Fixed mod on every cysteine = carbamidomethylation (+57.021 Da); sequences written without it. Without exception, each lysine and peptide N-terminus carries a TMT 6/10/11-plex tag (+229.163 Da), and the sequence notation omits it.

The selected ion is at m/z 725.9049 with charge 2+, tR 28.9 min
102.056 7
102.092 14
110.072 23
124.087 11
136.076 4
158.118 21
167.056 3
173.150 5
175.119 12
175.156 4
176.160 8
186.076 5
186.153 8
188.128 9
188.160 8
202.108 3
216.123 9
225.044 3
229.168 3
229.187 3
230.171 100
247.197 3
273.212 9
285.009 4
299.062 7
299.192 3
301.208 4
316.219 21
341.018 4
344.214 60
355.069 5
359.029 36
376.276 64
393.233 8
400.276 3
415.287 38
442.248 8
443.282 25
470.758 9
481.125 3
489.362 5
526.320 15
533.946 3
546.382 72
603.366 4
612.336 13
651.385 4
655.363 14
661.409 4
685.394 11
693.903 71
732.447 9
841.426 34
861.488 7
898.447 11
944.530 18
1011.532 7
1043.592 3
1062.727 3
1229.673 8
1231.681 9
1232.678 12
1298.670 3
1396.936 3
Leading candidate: NVM(+15.99)EADGIK (0.99)
Monoisotopic mass: 1449.7903 Da
Intensity explained: 64%
Cleavages seen: 8 of 8
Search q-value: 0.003
Fragment ions: 230.171 = whole tag | 546.382 = y3 | 693.903 = precursor-64^2+ | 376.276 = y1 | 344.214 = b1 | 415.287 = a2 | 841.426 = b6-64 | 443.282 = b2 | 316.219 = a1 | 944.530 = y7-64 | 526.320 = b3-64 | 655.363 = b4-64 | 898.447 = b7-64 | 732.447 = y5 | 861.488 = y6 | 102.056 = E immonium | 1011.532 = b8-64 | 489.362 = y2 | 661.409 = y4 | 1043.592 = y8-64

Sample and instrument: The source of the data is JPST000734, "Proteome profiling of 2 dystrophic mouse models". Organism of origin: Mus musculus. Sample details: strain: C57BL/6 background; material: tibialis anterior muscle; health: mixed: healthy and Duchenne muscular dystrophy models; time: 80 weeks of age; multiplexed genotypes: wild type, mdx, mdx52 (3 mice each); fraction: IEF fraction 43. The digestion used trypsin. Run on Q Exactive, fragmented with HCD.